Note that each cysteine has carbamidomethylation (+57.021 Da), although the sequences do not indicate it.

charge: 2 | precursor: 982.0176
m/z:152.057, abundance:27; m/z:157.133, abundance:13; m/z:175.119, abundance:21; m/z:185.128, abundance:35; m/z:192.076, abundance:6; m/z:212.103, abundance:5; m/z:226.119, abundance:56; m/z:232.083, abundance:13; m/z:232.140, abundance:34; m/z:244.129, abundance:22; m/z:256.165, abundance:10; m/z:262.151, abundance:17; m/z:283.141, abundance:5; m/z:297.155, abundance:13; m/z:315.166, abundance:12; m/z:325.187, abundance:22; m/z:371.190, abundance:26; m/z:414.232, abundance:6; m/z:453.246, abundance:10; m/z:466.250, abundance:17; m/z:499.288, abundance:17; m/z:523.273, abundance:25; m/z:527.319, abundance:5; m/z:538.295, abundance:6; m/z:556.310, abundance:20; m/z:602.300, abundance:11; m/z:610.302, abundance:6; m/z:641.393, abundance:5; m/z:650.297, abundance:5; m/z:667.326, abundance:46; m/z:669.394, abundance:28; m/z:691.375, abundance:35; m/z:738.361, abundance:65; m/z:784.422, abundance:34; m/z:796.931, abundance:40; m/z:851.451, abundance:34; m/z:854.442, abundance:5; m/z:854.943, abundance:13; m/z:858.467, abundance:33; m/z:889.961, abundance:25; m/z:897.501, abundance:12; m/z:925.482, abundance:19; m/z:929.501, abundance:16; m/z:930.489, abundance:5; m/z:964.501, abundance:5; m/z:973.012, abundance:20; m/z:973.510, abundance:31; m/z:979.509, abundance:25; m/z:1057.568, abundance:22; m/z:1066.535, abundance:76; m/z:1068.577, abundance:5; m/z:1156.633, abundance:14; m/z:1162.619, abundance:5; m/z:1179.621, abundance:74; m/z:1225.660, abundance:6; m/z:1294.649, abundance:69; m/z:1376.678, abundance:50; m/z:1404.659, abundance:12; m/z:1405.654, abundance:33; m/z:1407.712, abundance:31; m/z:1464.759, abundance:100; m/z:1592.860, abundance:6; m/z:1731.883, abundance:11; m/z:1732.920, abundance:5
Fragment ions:
157.13 a2+
175.12 y1+
185.13 b2+
232.14 y2+
244.13 DK internal
256.17 b3+
315.17 ADK internal
371.19 b4+
414.23 DKGL internal
466.25 y4+
499.29 b5+
523.27 y5+
538.30 b6-H2O+
556.31 b6+
610.30 y6+
641.39 a7+
650.30 y7-NH3+
667.33 y7+
669.39 b7+
738.36 y8+
784.42 b8+
796.93 y16++
851.45 y9+
854.44 y17++
889.96 y18++
897.50 b9+
925.48 y19++
973.01 p-H2O++
973.51 p-NH3++
979.51 y10+
1066.54 y11+
1179.62 y12+
1225.66 b12+
1294.65 y13+
1407.71 y14+
1464.76 y15+
1592.86 y16+
1731.88 b18+
Likeliest peptide: IAADKGLDLSQIAGSGPHGR (prob. 99%)
Mods: none
Chemical formula: C83H139N27O28
Calculated monoisotopic mass: 1962.0283 Da
Intensity explained: 70%
Backbone bonds with an ion: 18 of 19
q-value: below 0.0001
From protein: Acetyltransferase component of pyruvate dehydrogenase complex (pdhC, Q5LR87)
Taxon: Ruegeria pomeroyi
Precursor neutral mass: 1962.021 Da
Stretches of unproven order: P17-H18

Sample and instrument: Species in the dataset: Alteromonas macleodii and Ruegeria pomeroyi DSS-3. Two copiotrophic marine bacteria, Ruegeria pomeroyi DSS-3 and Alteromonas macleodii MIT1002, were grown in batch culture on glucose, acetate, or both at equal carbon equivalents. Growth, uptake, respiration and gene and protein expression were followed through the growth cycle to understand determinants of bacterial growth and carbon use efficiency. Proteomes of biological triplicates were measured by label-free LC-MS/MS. The sample: strain: DSS-3; material: cells; medium: glucose + acetate. Enzymatic digestion was performed using trypsin. Instrument of acquisition: Orbitrap Fusion.